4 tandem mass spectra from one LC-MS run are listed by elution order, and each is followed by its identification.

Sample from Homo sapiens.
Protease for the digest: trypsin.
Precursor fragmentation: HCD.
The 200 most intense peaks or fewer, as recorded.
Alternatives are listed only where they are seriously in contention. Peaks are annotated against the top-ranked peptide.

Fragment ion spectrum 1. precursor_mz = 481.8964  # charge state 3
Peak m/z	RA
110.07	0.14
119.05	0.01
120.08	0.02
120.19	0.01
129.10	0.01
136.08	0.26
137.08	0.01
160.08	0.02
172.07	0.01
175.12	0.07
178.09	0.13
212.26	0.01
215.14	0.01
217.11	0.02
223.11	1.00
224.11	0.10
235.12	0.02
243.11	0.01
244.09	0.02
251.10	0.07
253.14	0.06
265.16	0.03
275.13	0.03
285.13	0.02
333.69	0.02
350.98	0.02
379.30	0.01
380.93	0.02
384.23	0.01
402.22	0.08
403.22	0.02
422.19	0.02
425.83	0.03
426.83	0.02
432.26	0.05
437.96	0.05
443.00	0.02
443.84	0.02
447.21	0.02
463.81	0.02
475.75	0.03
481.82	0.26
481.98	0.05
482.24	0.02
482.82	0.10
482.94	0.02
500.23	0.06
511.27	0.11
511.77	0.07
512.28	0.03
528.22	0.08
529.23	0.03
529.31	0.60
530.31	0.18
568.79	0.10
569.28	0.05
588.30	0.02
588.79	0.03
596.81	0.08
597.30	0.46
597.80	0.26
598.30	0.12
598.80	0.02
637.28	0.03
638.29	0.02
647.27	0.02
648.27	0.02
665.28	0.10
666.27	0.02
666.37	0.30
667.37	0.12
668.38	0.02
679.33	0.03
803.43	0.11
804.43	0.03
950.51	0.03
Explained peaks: [(175.12, "y1+"), (432.26, "y4+"), (529.31, "y5+"), (265.16, "y5++"), (666.37, "y6+"), (333.69, "y6++"), (803.43, "y7+"), (402.22, "y7++"), (950.51, "y8+"), (475.75, "y8++"), (511.27, "y9++"), (568.79, "y10++"), (597.30, "y11++"), (251.10, "b2+"), (588.30, "y11-H2O++"), (223.11, "a2+"), (235.12, "HP internal"), (244.09, "GN(deam)A internal"), (275.13, "HH internal"), (285.13, "FH internal"), (422.19, "FHH internal"), (110.07, "imm(H)"), (120.08, "imm(F)"), (136.08, "imm(Y)"), (137.08, "imm(Y) isotope"), (224.11, "a2+ isotope"), (511.77, "y9++ isotope"), (530.31, "y5+ isotope"), (569.28, "y10++ isotope"), (597.80, "y11++ isotope"), (598.30, "y11++ 2nd isotope"), (667.37, "y6+ isotope"), (668.38, "y6+ 2nd isotope"), (804.43, "y7+ isotope")]
Putative IDs:
1. SYGN(deam)AFHHPSAVR, high
PTMs: deamidation on N4
Protein's organism: Homo sapiens

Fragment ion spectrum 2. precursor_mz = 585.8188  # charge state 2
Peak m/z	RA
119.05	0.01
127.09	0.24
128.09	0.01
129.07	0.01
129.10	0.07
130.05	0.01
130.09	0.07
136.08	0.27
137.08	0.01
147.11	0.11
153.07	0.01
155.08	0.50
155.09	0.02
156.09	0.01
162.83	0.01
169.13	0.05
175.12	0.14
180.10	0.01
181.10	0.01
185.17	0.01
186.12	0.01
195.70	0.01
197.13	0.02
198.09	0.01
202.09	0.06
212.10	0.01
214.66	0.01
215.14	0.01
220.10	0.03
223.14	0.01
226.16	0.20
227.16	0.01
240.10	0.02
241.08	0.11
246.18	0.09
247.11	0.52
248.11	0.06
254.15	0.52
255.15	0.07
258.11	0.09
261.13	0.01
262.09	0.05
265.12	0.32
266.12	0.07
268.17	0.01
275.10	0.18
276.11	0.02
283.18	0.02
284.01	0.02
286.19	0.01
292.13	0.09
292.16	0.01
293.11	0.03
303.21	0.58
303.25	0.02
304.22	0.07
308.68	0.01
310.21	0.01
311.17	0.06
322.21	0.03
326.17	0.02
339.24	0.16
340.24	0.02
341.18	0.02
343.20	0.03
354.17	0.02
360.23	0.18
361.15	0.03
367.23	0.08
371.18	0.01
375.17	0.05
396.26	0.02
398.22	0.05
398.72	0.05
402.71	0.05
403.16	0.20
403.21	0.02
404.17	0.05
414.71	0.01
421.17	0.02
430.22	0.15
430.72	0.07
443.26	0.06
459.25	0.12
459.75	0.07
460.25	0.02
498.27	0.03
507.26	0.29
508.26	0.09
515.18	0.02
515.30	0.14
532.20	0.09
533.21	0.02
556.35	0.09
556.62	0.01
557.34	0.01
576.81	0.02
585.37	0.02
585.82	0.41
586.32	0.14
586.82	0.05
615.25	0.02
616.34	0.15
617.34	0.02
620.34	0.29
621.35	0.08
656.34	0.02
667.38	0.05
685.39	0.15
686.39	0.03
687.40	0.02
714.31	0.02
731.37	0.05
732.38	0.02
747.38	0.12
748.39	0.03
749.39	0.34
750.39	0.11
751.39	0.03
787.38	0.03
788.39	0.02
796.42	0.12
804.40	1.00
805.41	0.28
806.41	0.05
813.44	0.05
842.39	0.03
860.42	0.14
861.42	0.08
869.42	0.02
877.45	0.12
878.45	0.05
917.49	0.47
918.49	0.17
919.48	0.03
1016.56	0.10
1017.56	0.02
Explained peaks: [(175.12, "y1+"), (303.21, "y2+"), (515.30, "y4+"), (616.34, "y5+"), (308.68, "y5++"), (747.38, "y6+"), (804.40, "y7+"), (402.71, "y7++"), (917.49, "y8+"), (459.25, "y8++"), (1016.56, "y9+"), (155.08, "b2+"), (254.15, "b3+"), (367.23, "b4+"), (656.34, "b7+"), (286.19, "y2-NH3+"), (498.27, "y4-NH3+"), (787.38, "y7-NH3+"), (127.09, "a2+"), (226.16, "a3+"), (339.24, "a4+"), (576.81, "precursor-H2O++"), (585.82, "precursor++"), (169.13, "PV-CO internal"), (197.13, "PV internal"), (310.21, "PVI internal"), (341.18, "PDK internal"), (128.09, "a2+ isotope"), (156.09, "b2+ isotope"), (227.16, "a3+ isotope"), (255.15, "b3+ isotope"), (304.22, "y2+ isotope"), (340.24, "a4+ isotope"), (403.21, "y7++ isotope"), (459.75, "y8++ isotope"), (460.25, "y8++ 2nd isotope"), (586.32, "precursor++ isotope"), (586.82, "precursor++ 2nd isotope"), (617.34, "y5+ isotope"), (748.39, "y6+ isotope"), (805.41, "y7+ isotope"), (806.41, "y7+ 2nd isotope"), (918.49, "y8+ isotope"), (1017.56, "y9+ isotope")]
Putative IDs:
1. GPVIGMTPDKR, high
PTMs: none
Protein's organism: Homo sapiens

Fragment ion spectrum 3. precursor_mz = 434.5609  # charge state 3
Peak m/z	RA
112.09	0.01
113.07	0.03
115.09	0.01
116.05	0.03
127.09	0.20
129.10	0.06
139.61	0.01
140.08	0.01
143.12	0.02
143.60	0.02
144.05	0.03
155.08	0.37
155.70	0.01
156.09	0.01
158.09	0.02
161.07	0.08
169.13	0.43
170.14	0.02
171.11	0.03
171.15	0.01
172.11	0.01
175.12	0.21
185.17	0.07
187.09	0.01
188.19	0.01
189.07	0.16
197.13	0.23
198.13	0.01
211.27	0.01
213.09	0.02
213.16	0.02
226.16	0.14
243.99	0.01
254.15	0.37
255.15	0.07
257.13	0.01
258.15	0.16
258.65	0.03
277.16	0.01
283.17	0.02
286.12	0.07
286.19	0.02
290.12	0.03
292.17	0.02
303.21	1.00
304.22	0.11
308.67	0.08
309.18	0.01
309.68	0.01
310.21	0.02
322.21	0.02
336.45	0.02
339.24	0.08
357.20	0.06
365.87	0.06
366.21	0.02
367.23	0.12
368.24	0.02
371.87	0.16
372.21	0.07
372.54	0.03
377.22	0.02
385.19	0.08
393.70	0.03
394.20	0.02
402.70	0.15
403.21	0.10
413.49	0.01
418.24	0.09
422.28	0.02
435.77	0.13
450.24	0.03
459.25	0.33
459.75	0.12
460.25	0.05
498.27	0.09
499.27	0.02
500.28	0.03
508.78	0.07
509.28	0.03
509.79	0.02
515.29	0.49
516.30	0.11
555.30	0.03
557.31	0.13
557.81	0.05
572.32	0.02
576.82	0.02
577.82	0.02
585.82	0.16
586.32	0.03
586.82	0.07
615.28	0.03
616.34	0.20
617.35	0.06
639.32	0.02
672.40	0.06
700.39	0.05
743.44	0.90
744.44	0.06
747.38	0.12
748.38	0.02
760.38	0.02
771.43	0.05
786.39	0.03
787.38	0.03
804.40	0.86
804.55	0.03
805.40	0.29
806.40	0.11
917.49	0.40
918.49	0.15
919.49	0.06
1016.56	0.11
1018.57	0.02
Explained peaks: [(175.12, "y1+"), (303.21, "y2+"), (418.24, "y3+"), (515.29, "y4+"), (258.15, "y4++"), (616.34, "y5+"), (308.67, "y5++"), (747.38, "y6+"), (804.40, "y7+"), (402.70, "y7++"), (917.49, "y8+"), (459.25, "y8++"), (1016.56, "y9+"), (508.78, "y9++"), (557.31, "y10++"), (371.87, "y10+++"), (585.82, "y11++"), (189.07, "b2+"), (286.12, "b3+"), (385.19, "b4+"), (498.27, "b5+"), (555.30, "b6+"), (787.38, "b8+"), (158.09, "y1-NH3+"), (286.19, "y2-NH3+"), (143.60, "y2-NH3++"), (786.39, "y7-H2O+"), (393.70, "y7-H2O++"), (450.24, "y8-H2O++"), (161.07, "a2+"), (357.20, "a4+"), (127.09, "GP-CO internal"), (143.12, "IG-CO internal"), (155.08, "GP internal"), (169.13, "PV-CO internal"), (171.11, "IG internal"), (185.17, "VI-CO internal"), (197.13, "PV internal"), (213.09, "PD internal"), (213.16, "VI internal"), (254.15, "GPV internal"), (290.12, "GMT internal"), (310.21, "PVI internal"), (367.23, "GPVI internal"), (112.09, "imm(R-NH3)"), (156.09, "GP internal isotope"), (170.14, "PV-CO internal isotope"), (198.13, "PV internal isotope"), (258.65, "y4++ isotope"), (304.22, "y2+ isotope"), (309.18, "y5++ isotope"), (368.24, "GPVI internal isotope"), (372.21, "y10+++ isotope"), (372.54, "y10+++ 2nd isotope"), (394.20, "y7-H2O++ isotope"), (403.21, "y7++ isotope"), (459.75, "y8++ isotope"), (460.25, "y8++ 2nd isotope"), (499.27, "b5+ isotope"), (509.28, "y9++ isotope"), (516.30, "y4+ isotope"), (557.81, "y10++ isotope"), (586.32, "y11++ isotope"), (617.35, "y5+ isotope"), (748.38, "y6+ isotope"), (805.40, "y7+ isotope"), (806.40, "y7+ 2nd isotope"), (918.49, "y8+ isotope"), (919.49, "y8+ 2nd isotope")]
Putative IDs:
1. MGPVIGMTPDKR, high
PTMs: none
Protein's organism: Homo sapiens

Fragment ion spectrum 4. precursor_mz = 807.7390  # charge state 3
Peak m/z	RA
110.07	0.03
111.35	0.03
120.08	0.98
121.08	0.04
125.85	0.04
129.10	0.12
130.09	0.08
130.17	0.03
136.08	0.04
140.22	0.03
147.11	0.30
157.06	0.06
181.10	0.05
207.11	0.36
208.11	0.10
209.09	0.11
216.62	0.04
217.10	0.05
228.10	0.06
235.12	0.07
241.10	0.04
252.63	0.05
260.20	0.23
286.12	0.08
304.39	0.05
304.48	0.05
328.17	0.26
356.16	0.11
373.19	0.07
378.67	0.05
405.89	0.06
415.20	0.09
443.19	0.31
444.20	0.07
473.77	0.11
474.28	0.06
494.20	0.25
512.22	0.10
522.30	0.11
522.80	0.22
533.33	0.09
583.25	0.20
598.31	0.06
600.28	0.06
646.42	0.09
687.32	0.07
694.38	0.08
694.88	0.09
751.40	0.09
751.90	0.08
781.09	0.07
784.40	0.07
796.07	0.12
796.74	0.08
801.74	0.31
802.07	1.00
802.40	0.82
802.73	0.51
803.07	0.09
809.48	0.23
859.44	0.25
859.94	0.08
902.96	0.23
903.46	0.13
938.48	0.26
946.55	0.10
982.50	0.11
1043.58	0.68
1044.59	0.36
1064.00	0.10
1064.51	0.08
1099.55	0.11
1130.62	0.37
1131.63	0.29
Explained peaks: [(147.11, "y1+"), (260.20, "y2+"), (533.33, "y5+"), (646.42, "y6+"), (809.48, "y7+"), (473.77, "y8++"), (1043.58, "y9+"), (522.30, "y9++"), (1130.62, "y10+"), (694.38, "y13++"), (751.40, "y14++"), (373.19, "b3+"), (129.10, "y1-H2O+"), (130.09, "y1-NH3+"), (208.11, "b2-H2O+"), (209.09, "b2-NH3+"), (356.16, "b3-NH3+"), (443.19, "b4-NH3+"), (600.28, "b6-H2O+"), (801.74, "precursor-H2O+++"), (802.07, "precursor-NH3+++"), (235.12, "PH internal"), (110.07, "imm(H)"), (120.08, "imm(F)"), (136.08, "imm(Y)"), (121.08, "imm(F) isotope"), (444.20, "b4-NH3+ isotope"), (474.28, "y8++ isotope"), (694.88, "y13++ isotope"), (751.90, "y14++ isotope"), (802.40, "precursor-NH3+++ isotope"), (802.73, "precursor-NH3+++ 2nd isotope"), (803.07, "precursor-NH3+++ 3rd isotope"), (1044.59, "y9+ isotope"), (1131.63, "y10+ isotope")]
Putative IDs:
1. QPFSSASSQNGSLSPHYLSSVIK, high
PTMs: none
Protein's organism: Homo sapiens